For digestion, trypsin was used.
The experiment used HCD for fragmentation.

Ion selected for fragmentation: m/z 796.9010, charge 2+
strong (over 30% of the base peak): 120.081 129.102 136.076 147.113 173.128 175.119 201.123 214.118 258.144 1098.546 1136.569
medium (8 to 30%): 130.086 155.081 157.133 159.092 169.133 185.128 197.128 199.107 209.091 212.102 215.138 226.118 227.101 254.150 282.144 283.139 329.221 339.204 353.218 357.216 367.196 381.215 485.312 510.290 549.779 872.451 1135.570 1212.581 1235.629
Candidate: (pyro)-QAVVNPENTFYSIK, probability 90%
Precursor error: -0.5 ppm | Matched intensity: 66% | Bond coverage: 6 of 13 | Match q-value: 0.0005 | Stretches of unproven order: Q1-V3, P6-E7, N8-F10, Y11-I13
Annotation: 120.081 -> immonium F; 129.102 -> y1-H2O; 130.086 -> y1-NH3; 136.076 -> immonium Y; 147.113 -> y1; 155.081 -> a2; 173.128 -> internal SI-CO; 199.107 -> internal PE-CO; 201.123 -> internal SI; 209.091 -> internal PE-H2O; 212.102 -> internal NP; 214.118 -> internal VN; 227.101 -> internal PE; 254.150 -> a3; 282.144 -> b3; 329.221 -> y3-H2O; 353.218 -> a4; 381.215 -> b4; 510.290 -> y4; 549.779 -> y9++; 872.451 -> y7; 1098.546 -> y9; 1212.581 -> y10